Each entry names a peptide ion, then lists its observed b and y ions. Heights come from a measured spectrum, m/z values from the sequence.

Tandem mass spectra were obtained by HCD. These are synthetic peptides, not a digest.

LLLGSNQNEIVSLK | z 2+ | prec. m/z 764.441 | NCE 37
147.113 <48> y1
227.175 <100> b2
260.197 <16> y2
347.229 <46> y3
446.297 <39> y4
559.381 <20> y5
688.424 <16> y6
802.467 <25> y7
930.525 <10> y8
1044.568 <9> y9
1131.600 <9> y10
1188.622 <39> y11

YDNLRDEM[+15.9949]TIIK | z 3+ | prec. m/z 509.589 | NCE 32
147.113 <36> y1
187.144 <8> y3++
260.197 <26> y2
279.098 <12> b2
373.281 <3> y3
393.140 <4> b3
511.271 <4> y8++
567.813 <4> y9++
624.834 <42> y10++
682.348 <100> y11++

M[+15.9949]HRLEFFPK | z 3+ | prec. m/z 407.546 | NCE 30
147.113 <68> y1
221.105 <27> b3++
244.166 <100> y2
269.655 <2> y4++
277.647 <3> b4++
285.102 <6> b2
342.168 <49> b5++
391.234 <16> y3
415.703 <79> b6++
441.203 <8> b3
468.769 <29> y7++
489.237 <16> b7++
537.298 <53> y8++
538.302 <18> y4
683.329 <40> b5
780.429 <3> y6
830.398 <64> b6
977.466 <15> b7

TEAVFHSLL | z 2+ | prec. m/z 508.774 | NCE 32
132.102 <17> y1
231.098 <100> b2
245.186 <4> y2
302.135 <29> b3
332.218 <1> y3
343.169 <3> b6++
358.211 <1> y6++
386.685 <6> b7++
401.203 <3> b4
458.250 <1> y8++
469.277 <31> y4
548.271 <1> b5
616.345 <24> y5
715.414 <13> y6
772.362 <7> b7
786.451 <47> y7
885.446 <2> b8
915.493 <5> y8

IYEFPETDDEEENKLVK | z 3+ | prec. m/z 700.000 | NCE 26
147.113 <13> y1
246.181 <4> y2
277.155 <22> b2
406.197 <14> b3
609.796 <2> y10++
660.320 <5> y11++
724.841 <4> y12++
730.446 <2> y6
773.368 <100> y13++
846.902 <40> y14++
911.423 <35> y15++
988.531 <5> y8
992.955 <21> y16++
1103.558 <3> y9
1218.585 <3> y10
1319.633 <3> y11
1545.728 <5> y13

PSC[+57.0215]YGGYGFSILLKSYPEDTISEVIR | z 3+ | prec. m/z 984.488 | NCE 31
175.119 <21> y1
185.092 <18> b2
345.123 <23> b3
387.271 <8> y3
508.186 <10> b4
579.804 <12> y10++
603.346 <13> y5
768.899 <10> y13++
815.900 <7> b15++
817.478 <18> y7
897.432 <7> b16++
932.505 <20> y8
1061.547 <9> y9
1084.086 <10> y19++
1158.600 <100> y10
1222.639 <17> y22++
1321.663 <19> y11
1408.695 <44> y12
1536.790 <12> y13
1649.875 <6> y14

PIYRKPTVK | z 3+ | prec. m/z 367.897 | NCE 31
147.113 <65> y1
211.144 <22> b2
246.181 <18> y2
428.756 <9> b7++
444.282 <8> y4
446.274 <76> y7++
478.290 <11> b8++
502.816 <100> y8++
658.404 <9> b5
891.541 <6> y7